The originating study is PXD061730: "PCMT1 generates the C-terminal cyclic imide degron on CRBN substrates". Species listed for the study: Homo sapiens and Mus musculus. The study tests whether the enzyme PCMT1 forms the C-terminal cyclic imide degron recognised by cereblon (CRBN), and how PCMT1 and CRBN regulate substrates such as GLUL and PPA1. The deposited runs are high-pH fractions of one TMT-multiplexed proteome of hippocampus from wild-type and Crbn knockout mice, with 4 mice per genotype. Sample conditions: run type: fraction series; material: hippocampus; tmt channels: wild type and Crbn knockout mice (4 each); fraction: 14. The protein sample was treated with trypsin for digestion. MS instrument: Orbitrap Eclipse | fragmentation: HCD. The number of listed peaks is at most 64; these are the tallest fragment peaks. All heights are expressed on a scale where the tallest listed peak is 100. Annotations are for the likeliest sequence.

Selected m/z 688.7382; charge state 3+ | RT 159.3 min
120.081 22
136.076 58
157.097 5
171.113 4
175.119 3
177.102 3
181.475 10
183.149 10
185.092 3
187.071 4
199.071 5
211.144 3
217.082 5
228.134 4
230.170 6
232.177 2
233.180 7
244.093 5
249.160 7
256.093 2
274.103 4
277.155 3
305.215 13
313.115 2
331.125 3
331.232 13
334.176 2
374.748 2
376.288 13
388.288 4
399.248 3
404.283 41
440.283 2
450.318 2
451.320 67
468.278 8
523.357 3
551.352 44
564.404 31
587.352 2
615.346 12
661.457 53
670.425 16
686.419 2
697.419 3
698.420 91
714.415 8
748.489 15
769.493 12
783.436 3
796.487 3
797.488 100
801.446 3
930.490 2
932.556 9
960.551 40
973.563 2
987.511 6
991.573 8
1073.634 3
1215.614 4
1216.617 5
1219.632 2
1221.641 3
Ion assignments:
  120.081 imm(F)
  136.076 imm(Y)
  157.097 SP-CO internal
  171.113 IG internal
  183.149 PL-CO internal
  185.092 SP internal
  187.071 GE internal
  199.071 ES-H2O internal
  211.144 PL internal
  217.082 ES internal
  228.134 IGG internal
  244.093 GGE internal
  249.160 YI-CO internal
  256.093 GES-H2O internal
  274.103 GES internal
  277.155 YI internal
  305.215 whole tag
  331.125 GGES internal
  331.232 y3++
  334.176 YIG internal
  374.748 y4++
  376.288 a1
  404.283 b1
  451.320 y1
  523.357 a2
  551.352 b2
  564.404 y2
  661.457 y3
  670.425 a3
  698.420 b3
  748.489 y4
  769.493 a4
  797.488 b4
  932.556 a5
  960.551 b5
  973.563 y7-H2O
  991.573 y7
  1073.634 b6
Possible sequences:
- (tmtpro)-VFFVYIGGESPLK(tmtpro), 0.99
Modifications: a TMTpro tag on the N-terminus and a TMTpro tag on K13
Formula: C88[13C]14H156N16[15N]4O24
Intensity explained: 87%
Backbone bonds with an ion: 10 of 12
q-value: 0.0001
Source protein: Protein disulfide-isomerase TMX3 (Tmx3, Q8BXZ1)
Neutral mass: 2063.193 Da